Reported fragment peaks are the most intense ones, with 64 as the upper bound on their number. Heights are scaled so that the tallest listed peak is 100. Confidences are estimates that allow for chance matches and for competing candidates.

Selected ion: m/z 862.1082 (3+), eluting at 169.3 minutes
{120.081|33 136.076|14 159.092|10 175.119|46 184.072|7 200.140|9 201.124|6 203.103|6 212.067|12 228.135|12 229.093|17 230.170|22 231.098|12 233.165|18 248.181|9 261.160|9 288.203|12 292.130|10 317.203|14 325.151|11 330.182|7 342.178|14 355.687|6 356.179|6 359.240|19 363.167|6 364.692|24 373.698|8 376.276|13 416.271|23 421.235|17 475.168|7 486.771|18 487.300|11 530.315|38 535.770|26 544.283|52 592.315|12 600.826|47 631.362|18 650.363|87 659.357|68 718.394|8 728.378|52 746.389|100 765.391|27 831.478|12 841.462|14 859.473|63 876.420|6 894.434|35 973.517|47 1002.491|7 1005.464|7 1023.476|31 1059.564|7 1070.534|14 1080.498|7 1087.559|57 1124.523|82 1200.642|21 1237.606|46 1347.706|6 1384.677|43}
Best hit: (+229.16)-SVNESLNNLFITEEDYQALR (99%)
Mods: a TMT 6/10/11-plex tag on the N-terminus | Theoretical neutral mass: 2583.3020 Da | Matched intensity: 80% | Bonds covered: 19 of 19 | Species: Homo sapiens | Order not shown by the fragments: none
Peak labels:
{120.081|33 [immonium F] 136.076|14 [immonium Y] 159.092|10 [?] 175.119|46 [y1] 184.072|7 [?] 200.140|9 [internal LN-CO] 201.124|6 [internal SL] 203.103|6 [internal TE-CO] 212.067|12 [?] 228.135|12 [internal LN] 229.093|17 [internal NN] 230.170|22 [cleaved tag] 231.098|12 [internal TE] 233.165|18 [internal LF-CO] 248.181|9 [?] 261.160|9 [internal LF] 288.203|12 [y2] 292.130|10 [internal YQ] 317.203|14 [b1] 325.151|11 [?] 330.182|7 [?] 342.178|14 [internal LNN] 355.687|6 [?] 356.179|6 [?] 359.240|19 [y3] 363.167|6 [internal YQA] 364.692|24 [?] 373.698|8 [?] 376.276|13 [?] 416.271|23 [b2] 421.235|17 [?] 475.168|7 [internal TEED] 486.771|18 [?] 487.300|11 [y4] 530.315|38 [b3] 535.770|26 [?] 544.283|52 [?] 592.315|12 [?] 600.826|47 [?] 631.362|18 [a4] 650.363|87 [y5] 659.357|68 [b4] 718.394|8 [a5] 728.378|52 [b5-H2O] 746.389|100 [b5] 765.391|27 [y6] 831.478|12 [a6] 841.462|14 [b6-H2O] 859.473|63 [b6] 876.420|6 [y7-H2O] 894.434|35 [y7] 973.517|47 [b7] 1002.491|7 [?] 1005.464|7 [y8-H2O] 1023.476|31 [y8] 1059.564|7 [a8] 1070.534|14 [b8-NH3] 1080.498|7 [?] 1087.559|57 [b8] 1124.523|82 [y9] 1200.642|21 [b9] 1237.606|46 [y10] 1347.706|6 [b10] 1384.677|43 [y11]}

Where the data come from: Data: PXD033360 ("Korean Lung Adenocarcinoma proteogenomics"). The sample under study is from Homo sapiens. Sample details: material: lung tissue; clinical group: never-smoker lung adenocarcinoma without EGFR or ALK alteration; extract: tryptic peptides, high-pH reversed-phase fraction, global proteome; fraction: 11. The protease here was trypsin. MS2 spectra: HCD, acquired on Q Exactive.